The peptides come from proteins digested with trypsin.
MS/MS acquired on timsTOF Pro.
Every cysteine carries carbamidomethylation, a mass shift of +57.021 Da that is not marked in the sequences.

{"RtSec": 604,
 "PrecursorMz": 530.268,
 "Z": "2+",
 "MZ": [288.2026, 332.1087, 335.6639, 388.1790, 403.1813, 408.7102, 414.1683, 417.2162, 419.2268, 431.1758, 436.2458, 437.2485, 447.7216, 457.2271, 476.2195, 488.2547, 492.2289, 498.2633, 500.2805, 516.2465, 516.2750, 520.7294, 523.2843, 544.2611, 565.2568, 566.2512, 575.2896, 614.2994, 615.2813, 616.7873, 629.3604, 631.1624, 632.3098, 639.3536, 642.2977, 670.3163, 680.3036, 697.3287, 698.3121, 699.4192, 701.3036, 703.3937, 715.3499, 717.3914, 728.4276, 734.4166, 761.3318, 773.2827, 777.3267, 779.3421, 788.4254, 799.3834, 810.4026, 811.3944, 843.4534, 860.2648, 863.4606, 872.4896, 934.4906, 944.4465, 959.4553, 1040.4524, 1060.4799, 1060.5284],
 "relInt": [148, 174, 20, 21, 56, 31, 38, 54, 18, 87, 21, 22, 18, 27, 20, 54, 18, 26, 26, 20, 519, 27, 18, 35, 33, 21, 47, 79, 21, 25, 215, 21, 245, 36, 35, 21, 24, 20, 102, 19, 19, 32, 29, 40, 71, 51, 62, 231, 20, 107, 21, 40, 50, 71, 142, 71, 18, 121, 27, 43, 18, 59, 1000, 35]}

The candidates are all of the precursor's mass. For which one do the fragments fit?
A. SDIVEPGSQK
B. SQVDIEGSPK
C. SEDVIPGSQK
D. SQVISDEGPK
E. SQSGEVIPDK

C, sequence SEDVIPGSQK. Counting the matched b and y ions gives 3 for A, 0 for B, 8 for C, 0 for D and 0 for E.

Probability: 99%
Fragment ions: b3 (332.1087) | a4 (403.1813) | y4 (419.2268) | b4 (431.1758) | int(EDVI) (457.2271) | y5-H2O (498.2633) | y5 (516.2750) | b5 (544.2611) | y6 (629.3604) | y7 (728.4276) | y8 (843.4534)